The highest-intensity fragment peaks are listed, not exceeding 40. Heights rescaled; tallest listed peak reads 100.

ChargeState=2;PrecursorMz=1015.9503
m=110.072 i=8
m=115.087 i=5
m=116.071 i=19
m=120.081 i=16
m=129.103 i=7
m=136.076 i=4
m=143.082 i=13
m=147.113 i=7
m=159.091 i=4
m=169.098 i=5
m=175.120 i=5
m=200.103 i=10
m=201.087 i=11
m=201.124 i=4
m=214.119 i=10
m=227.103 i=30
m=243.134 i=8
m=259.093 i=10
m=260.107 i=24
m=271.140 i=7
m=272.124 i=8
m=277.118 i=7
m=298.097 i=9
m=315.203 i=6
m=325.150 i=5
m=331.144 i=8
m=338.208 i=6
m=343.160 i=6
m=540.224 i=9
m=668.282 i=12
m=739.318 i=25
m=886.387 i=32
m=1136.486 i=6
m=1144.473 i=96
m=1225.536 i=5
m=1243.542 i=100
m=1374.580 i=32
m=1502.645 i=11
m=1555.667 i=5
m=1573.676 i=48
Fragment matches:
116.071  y1 +P
298.097  b2 +HC(cam)
540.224  b4 +LE
668.282  b5 +Q
739.318  b6 +A
886.387  b7 +F
1144.473  b9 +EE
1243.542  b10 +V
1374.580  b11 +M
1502.645  b12 +Q
1573.676  b13 +A
227.103  y2-H2O
1225.536  b10-H2O
1555.667  b13-H2O
115.087  AA-CO internal
143.082  AA internal
200.103  QA internal
201.087  AE internal
214.119  AAA internal
243.134  LE internal
259.093  EE internal
260.107  MQ internal
271.140  QAA internal
272.124  AAE internal
277.118  FE internal
331.144  MQA internal
343.160  AAAE internal
110.072  H immonium
120.081  F immonium
First choice: HC(cam)LEQAFEEVMQAAAAEP (confidence 99%)
Chemical formula: C86H131N23O30S2
Calculated monoisotopic mass: 2029.8874 Da
Mass error: -0.6 ppm
Intensity explained: 91%
From protein: PAN2-PAN3 deadenylation complex subunit PAN3 (LOC118277554, A0A2H1V790)
Protein positions: 600-617
Organism: Spodoptera frugiperda
Order taken from the database: H1-C2, L3-E4, A14-E17

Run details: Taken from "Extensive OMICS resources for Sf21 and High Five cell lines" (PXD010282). Organisms in this study: Spodoptera frugiperda and Trichoplusia ni. Sample details: strain: Sf21; material: cells; extract: tryptic peptides, high pH reversed-phase prefractionated; method: MaxQuant Andromeda peak list, HCD FTMS. The digest was prepared with trypsin. Fragment peaks have been charge-reduced to 1+ wherever their charge could be determined.